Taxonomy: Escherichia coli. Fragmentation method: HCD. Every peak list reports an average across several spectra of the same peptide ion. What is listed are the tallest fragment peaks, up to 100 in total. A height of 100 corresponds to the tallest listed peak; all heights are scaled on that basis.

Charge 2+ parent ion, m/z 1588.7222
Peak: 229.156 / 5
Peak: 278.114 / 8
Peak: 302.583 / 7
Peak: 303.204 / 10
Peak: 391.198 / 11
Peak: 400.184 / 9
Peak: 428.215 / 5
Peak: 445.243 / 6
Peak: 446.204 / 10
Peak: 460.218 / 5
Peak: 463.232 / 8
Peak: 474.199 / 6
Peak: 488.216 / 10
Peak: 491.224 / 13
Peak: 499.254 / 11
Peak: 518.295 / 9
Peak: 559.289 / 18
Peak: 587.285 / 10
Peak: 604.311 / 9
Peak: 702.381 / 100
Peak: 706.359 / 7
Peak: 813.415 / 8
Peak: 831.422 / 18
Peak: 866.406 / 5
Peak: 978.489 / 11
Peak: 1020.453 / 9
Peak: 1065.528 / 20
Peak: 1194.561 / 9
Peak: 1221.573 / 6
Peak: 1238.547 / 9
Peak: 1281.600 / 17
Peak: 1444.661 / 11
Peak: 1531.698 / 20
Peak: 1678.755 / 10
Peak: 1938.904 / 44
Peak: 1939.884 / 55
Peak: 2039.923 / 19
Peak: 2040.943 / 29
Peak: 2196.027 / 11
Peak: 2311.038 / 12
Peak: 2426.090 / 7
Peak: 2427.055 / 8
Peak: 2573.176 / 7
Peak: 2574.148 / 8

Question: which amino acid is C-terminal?
K, that is, lysine.

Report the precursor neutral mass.
M = (m/z − 1.00728) × 2 = 3175.430 Da.

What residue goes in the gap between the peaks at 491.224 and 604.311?
The gap equals 113.087 and corresponds to leucine or isoleucine (L/I), which has a residue mass of 113.084.

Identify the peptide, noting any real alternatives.
GGVNYLFDN[+0.9840]GVTPYFSYSESFEPSSQVGK, probability 99%

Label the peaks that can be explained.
{"702.381": "y7", "1939.884": "y17 13C", "1938.904": "y17", "2040.943": "y18 13C", "1531.698": "y14", "1065.528": "y10", "2039.923": "y18", "831.422": "y8", "1281.600": "y12", "491.224": "b5", "2311.038": "y21", "2196.027": "y20", "978.489": "y9", "499.254": "int. PSSQV", "1444.661": "y13", "391.198": "int. NYL", "587.285": "b6-NH3", "1678.755": "y15", "303.204": "y3", "604.311": "b6", "400.184": "int. PSSQ", "1238.547": "b12", "1194.561": "y11", "518.295": "y5", "1020.453": "y18^2+", "2427.055": "y22 13C", "463.232": "a5", "278.114": "int. NY", "2574.148": "y23 13C", "813.415": "y8-H2O", "2573.176": "y23", "2426.090": "y22", "474.199": "b5-NH3", "866.406": "b8"}

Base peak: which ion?
m/z 702.381 is identified as y7, representing the last 7 residues (PSSQVGK), charge 1+.

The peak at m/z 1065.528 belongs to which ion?
m/z 1065.528 = y10; the last 10 residues (SFEPSSQVGK), charge 1+.

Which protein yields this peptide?
Ferrichrome outer membrane transporter/phage receptor (fhuA, P06971), residues 513 to 541.

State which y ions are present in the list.
y3, y5, y7, y8, y9, y10, y11, y12, y13, y14, y15, y17, y18, y20, y21, y22 and y23.